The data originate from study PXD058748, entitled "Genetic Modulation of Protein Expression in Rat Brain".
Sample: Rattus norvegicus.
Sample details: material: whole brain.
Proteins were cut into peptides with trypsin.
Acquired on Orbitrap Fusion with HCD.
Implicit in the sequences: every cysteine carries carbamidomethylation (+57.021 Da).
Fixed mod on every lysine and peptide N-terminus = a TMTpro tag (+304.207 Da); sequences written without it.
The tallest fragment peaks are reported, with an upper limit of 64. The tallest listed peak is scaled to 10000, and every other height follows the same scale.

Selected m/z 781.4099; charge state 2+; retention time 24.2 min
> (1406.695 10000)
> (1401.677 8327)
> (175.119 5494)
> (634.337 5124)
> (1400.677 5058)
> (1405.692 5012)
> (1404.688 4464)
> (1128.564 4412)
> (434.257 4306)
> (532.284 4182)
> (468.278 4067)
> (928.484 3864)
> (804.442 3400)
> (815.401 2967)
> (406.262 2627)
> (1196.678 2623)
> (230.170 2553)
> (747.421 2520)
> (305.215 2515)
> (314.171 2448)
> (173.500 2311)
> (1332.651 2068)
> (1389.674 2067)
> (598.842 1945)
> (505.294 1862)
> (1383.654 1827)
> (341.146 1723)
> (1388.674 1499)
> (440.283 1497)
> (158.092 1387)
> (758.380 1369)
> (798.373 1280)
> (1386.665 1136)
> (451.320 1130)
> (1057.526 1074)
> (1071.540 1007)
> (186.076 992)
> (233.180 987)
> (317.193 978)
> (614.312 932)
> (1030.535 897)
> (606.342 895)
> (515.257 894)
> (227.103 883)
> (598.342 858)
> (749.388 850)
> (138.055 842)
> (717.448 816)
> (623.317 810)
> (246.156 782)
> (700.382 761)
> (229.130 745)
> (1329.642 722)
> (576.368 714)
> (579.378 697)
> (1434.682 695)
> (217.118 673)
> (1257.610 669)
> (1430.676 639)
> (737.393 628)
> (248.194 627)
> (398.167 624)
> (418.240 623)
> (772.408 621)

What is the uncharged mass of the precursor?
A neutral mass of 1560.805 Da follows from (m/z − 1.00728) × 2.

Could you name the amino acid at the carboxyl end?
It is arginine (R).

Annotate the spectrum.
ion	m/z
y1	175.119
y2	246.156
y3	317.193
y4	418.240
y5	532.284
y7	758.380
y8	815.401
y9	928.484
y10	1057.526
y11	1128.564
b1	434.257
b2	505.294
b3	634.337
b4	747.421
b5	804.442
b7	1030.535
y1-NH3	158.092
y2-NH3	229.130
y5-NH3	515.257
y8-NH3	798.373
a1	406.262
a3	606.342
precursor-H2O 2+	772.408
int. AEL	314.171
int. PEN	341.146
int. GPEN	398.167
cleaved tag	305.215

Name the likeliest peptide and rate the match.
* EAELGPENTAAR - 99%

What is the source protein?
Microtubule-associated protein 1A (Map1a, P34926), residues 629 to 640; it is shared, with other genes numbering 2.

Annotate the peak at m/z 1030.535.
Identity of m/z 1030.535: b7 - the first 7 residues (EAELGPE), charge 1+.

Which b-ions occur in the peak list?
b1, b2, b3, b4, b5 and b7.

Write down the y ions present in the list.
y1, y2, y3, y4, y5, y7, y8, y9, y10 and y11.